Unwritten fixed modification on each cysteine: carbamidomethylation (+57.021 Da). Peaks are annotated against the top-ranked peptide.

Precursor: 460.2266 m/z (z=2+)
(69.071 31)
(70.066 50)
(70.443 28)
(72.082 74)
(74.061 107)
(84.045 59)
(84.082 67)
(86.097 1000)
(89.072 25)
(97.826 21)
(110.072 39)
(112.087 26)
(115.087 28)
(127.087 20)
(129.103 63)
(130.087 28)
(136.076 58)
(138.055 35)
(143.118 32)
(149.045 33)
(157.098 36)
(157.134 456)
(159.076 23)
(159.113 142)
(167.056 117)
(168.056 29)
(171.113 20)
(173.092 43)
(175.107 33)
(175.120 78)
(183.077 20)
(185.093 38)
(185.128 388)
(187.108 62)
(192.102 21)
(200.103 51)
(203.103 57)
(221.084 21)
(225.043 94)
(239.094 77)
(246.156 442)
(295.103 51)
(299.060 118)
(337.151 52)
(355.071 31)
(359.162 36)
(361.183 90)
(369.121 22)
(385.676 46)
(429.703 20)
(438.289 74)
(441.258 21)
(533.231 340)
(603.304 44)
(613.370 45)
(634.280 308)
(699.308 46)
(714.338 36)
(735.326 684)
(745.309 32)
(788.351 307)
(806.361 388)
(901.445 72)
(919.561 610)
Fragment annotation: 86.097 = immonium L/I, 735.326 = y(7), 157.134 = a(2), 246.156 = y(2), 806.361 = y(8), 185.128 = b(2), 533.231 = y(5), 634.280 = y(6), 788.351 = y(8)-H2O, 74.061 = immonium T, 361.183 = y(3), 175.120 = y(1), 203.103 = int(TT), 173.092 = int(AT), 185.093 = int(TT-H2O), 359.162 = y(7)-H2O^2, 175.107 = int(TT-CO), 112.087 = immonium R-NH3, 159.076 = int(TG)
Proposed peptide: IATTGDDAR (prob. 99%)
Chemical formula: C36H62N12O16
Calculated mass: 918.4407 Da
Precursor mass error: -2.2 ppm
Intensity explained: 64%
Backbone bonds with an ion: 7 of 8
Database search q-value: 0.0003
From protein: DNA gyrase subunit B (gyrB, Q9I7C2)
Protein positions: 310-318
Observed mass: 918.439 Da
Order taken from the database: G5-D6

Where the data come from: Organism: Pseudomonas aeruginosa BWHPSA046. Digest: trypsin. Measurements were performed with Q Exactive Plus as the instrument. Fragments with a clear isotope pattern were recalculated as singly charged ions.